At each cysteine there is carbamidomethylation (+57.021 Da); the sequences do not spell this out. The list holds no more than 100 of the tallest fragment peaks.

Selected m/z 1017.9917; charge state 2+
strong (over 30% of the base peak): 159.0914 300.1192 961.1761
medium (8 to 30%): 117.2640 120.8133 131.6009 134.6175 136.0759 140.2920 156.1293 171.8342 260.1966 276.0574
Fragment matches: 260.1966 (y_2 +IK), 300.1192 (b_3 +SPD), 136.0759 (immonium Y), 159.0914 (immonium W)
Match: SPDVGYVHDVNCFWVIK (about even)

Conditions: The sample was sourced from Homo sapiens. The sample: run type: fraction series; material: kidney cortex biopsy, pooled; fraction: gel slice 03. enzyme=trypsin. The mass spectrometer was Q Exactive HF.